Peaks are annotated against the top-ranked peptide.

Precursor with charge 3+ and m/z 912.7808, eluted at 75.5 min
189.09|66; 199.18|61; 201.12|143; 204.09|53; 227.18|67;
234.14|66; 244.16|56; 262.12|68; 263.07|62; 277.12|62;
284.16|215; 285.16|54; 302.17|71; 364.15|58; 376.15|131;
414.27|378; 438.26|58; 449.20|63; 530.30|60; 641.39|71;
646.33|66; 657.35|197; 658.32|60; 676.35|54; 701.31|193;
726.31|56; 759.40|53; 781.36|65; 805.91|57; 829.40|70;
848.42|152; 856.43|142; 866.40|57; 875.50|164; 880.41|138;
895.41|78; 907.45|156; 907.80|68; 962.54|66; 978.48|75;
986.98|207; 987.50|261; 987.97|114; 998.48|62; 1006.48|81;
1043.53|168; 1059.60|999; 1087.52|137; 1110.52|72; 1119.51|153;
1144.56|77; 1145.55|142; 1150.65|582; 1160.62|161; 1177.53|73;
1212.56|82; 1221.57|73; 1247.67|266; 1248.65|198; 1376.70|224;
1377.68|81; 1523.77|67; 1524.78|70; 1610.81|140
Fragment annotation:
m/z 189.09: b2
m/z 201.12: int. SL
m/z 262.12: int. FN
m/z 263.07: int. M(+15.99)D
m/z 277.12: int. FE
m/z 284.16: b3-H2O
m/z 302.17: b3
m/z 364.15: int. SFE
m/z 376.15: int. LM(+15.99)D
m/z 414.27: y4
m/z 438.26: y8++
m/z 449.20: b4
m/z 530.30: y10++
m/z 641.39: y6
m/z 805.91: y15++
m/z 856.43: y16++
m/z 875.50: y8
m/z 962.54: y9
m/z 978.48: y18-NH3++
m/z 986.98: y18++
m/z 1043.53: y19++
m/z 1059.60: y10
m/z 1144.56: y21++
m/z 1160.62: y11
m/z 1247.67: y12
m/z 1376.70: y13
m/z 1523.77: y14
m/z 1524.78: y14 isotope
m/z 1610.81: y15
Proposed sequence: STLM(+15.99)DSLFNTSFESTPSPHNLPAVK
Probability correct: 99%
Modifications: oxidation on M4 | Chemical formula: C120H186N30O41S | Precursor mass error: +3.4 ppm | Explained intensity: 53% | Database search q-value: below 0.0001 | From protein: Septin (A0A7M7Q455) | Organism: Nasonia vitripennis | Precursor neutral mass: 2735.321 Da | Order taken from the database: S1-T2, D5-S6, F8-N9, P18-H19, N20-L21, P22-K25

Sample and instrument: The sample under study is from Nasonia vitripennis. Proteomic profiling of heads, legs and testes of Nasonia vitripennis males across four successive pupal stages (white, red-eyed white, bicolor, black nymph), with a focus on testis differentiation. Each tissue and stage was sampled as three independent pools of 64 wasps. Digestion was done with trypsin. The mass spectrometer was Q Exactive HF.